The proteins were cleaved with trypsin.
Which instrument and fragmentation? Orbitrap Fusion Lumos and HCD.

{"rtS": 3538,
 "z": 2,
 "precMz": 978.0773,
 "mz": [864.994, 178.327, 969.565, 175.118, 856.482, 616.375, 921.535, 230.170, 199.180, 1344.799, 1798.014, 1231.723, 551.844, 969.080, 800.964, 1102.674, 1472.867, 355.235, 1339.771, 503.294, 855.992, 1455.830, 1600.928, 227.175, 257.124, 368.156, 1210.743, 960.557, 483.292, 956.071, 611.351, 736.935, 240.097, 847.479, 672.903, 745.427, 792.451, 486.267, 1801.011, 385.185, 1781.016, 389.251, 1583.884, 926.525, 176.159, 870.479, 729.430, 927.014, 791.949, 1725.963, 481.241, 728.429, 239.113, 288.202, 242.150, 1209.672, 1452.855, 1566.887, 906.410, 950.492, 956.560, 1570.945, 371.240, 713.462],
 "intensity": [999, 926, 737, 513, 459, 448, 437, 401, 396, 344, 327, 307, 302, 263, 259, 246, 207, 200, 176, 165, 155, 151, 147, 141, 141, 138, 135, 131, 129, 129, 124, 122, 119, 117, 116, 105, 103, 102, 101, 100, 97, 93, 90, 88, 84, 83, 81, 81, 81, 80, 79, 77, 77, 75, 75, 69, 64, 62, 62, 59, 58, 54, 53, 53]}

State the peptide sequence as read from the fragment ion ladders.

The 2+ precursor ion, m/z 978.0773, has neutral mass 1954.140 Da.

y ions, from the C-terminus, starting at water plus a proton (19.018):
y1 175.118: +156.100 = R
y2 288.202: +113.084 = L/I
y3 389.251: +101.049 = T
y4 503.294: +114.043 = N
y5 616.375: +113.081 = L/I
y6 745.427: +129.052 = E
y7 1102.674: +357.247 = K(+229.16)
y8 1231.723: +129.049 = E
y9 1344.799: +113.076 = L/I
y10 1472.867: +128.068 = Q
y11 1600.928: +128.061 = Q
The whole peptide (MH+) lies 354.22 above the last y ion, matching a gap, not read here

Reading the b ions from the N-terminus, with a proton (1.007) as the start:
b2 227.175: +226.168 = possibly L/I + L/I
b3 355.235: +128.060 = Q
b4 483.292: +128.057 = Q
b5 611.351: +128.059 = Q
b(n) 1210.743: +599.392 = a gap, not read here
b(n) 1339.771: +129.028 = E
b(n) 1452.855: +113.084 = L/I
b(n) 1566.887: +114.032 = N
b(n) 1781.016: +214.129 = possibly L/I + T
Last b ion to MH+ minus water: 156.12 = R

Partial sequence: <226.168>QQQLEK(+229.16)ELNTLR. Any L could be I.

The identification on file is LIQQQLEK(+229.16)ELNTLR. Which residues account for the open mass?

LI weighs 226.168, for the gap of 226.168.
The peptide's calculated mass is 1954.141 Da.

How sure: 99%
Matched peaks: y1 = 175.118; a2 = 199.180; b2 = 227.175; whole tag = 230.170; internal IQ = 242.150; internal QQ = 257.124; y2 = 288.202; b3 = 355.235; y3-H2O = 371.240; internal QQQ = 385.185; y3 = 389.251; b4 = 483.292; y4-NH3 = 486.267; y4 = 503.294; y7^2+ = 551.844; b5 = 611.351; y5 = 616.375; y9^2+ = 672.903; y10-NH3^2+ = 728.429; internal LEK(+229.16)E = 729.430; y10^2+ = 736.935; y6 = 745.427; y11-H2O^2+ = 791.949; y11-NH3^2+ = 792.451; y11^2+ = 800.964; y12-H2O^2+ = 855.992; y12-NH3^2+ = 856.482; y12^2+ = 864.994; y13^2+ = 921.535; precursor-H2O^2+ = 969.080; precursor-NH3^2+ = 969.565; y7 = 1102.674; b8 = 1210.743; y8 = 1231.723; b9 = 1339.771; y9 = 1344.799; b10 = 1452.855; y10-NH3 = 1455.830; y10 = 1472.867; b11 = 1566.887; y11-NH3 = 1583.884; y11 = 1600.928; b13 = 1781.016